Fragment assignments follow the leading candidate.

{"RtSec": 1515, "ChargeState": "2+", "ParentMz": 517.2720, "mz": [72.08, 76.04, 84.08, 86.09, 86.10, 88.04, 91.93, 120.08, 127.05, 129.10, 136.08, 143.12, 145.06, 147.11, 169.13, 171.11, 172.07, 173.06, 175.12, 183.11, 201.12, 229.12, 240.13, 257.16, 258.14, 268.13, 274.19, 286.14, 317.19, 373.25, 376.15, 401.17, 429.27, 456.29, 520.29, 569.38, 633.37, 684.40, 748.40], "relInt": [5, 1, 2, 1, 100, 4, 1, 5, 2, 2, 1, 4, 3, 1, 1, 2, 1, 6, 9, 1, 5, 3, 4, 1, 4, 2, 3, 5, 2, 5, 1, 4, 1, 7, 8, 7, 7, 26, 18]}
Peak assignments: 175.12 is y1+ +R, 274.19 is y2+ +V, 373.25 is y3+ +V, 520.29 is y4+ +M(ox), 633.37 is y5+ +I, 317.19 is y5++, 748.40 is y6+ +D, 173.06 is b2+ +DG, 286.14 is b3+ +I, 401.17 is b4+ +D, 257.16 is y2-NH3+, 456.29 is y4-CH4SO+, 569.38 is y5-CH4SO+, 684.40 is y6-CH4SO+, 268.13 is b3-H2O+, 88.04 is a1+, 145.06 is a2+, 258.14 is a3+, 143.12 is int(GI-CO), 171.11 is int(GI), 201.12 is int(ID-CO), 229.12 is int(ID), 376.15 is int(DIM(ox)), 72.08 is imm V, 86.10 is imm L/I
Peptide: DGIDIM(ox)VVR (very strong)
Formula: C43H76N12O15S
Theoretical neutral mass: 1032.5274 Da
Mass error: +2.0 ppm
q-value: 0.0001
Source protein: 3-isopropylmalate dehydrogenase (leuB, A3DHI2)
Taxon: Acetivibrio thermocellus
Neutral mass: 1032.529 Da

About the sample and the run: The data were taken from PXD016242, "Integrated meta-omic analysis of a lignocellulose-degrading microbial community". Digested with trypsin. The measurements used Q Exactive as the mass spectrometer and HCD for fragmentation.